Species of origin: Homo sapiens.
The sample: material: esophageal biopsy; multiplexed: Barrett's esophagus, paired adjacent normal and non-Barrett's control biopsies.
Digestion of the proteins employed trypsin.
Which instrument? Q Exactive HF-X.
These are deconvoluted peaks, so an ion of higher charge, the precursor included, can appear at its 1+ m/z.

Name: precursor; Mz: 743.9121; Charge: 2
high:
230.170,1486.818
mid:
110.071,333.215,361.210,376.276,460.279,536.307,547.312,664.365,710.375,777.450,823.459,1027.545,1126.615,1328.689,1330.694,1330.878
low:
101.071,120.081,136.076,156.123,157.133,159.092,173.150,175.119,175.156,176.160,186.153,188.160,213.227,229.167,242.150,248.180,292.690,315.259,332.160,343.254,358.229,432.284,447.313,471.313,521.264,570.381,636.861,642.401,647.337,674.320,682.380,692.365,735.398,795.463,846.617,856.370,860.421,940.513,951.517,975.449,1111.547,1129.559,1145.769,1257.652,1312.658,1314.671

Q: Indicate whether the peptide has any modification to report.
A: The answer is yes: a TMT 6/10/11-plex tag on the N-terminus, carbamidomethylation on C7 and a TMT 6/10/11-plex tag on K8.

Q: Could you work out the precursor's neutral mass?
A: Neutral mass = 2 × (m/z − 1.00728) = 1485.810 Da.

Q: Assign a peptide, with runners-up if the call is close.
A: [TMT6plex]-MVSYIQC[Carbamidomethyl]K[TMT6plex] - near certain

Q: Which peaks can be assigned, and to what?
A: p (1486.818), tag ion (230.170), b1 (361.210), y3 (664.365), y1 (376.276), b4 (710.375), b3 (547.312), y2 (536.307), b2 (460.279), y6 (1027.545), a1 (333.215), b5 (823.459), y4 (777.450), y7 (1126.615), b6 (951.517), imm(Y) (136.076), a4 (682.380), a2 (432.284), y5 (940.513), b4-18 (692.365), y3-17 (647.337), imm(Q) (101.071), internal-IQ (242.150), b7 (1111.547), p-17(2+) (735.398), a5 (795.463)

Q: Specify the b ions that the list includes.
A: b1, b2, b3, b4, b5, b6 and b7.

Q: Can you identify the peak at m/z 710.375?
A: m/z 710.375 is labelled b4, which refers to the first 4 residues (MVSY), charge 1+.

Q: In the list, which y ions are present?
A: y1, y2, y3, y4, y5, y6 and y7.

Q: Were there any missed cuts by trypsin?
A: None present.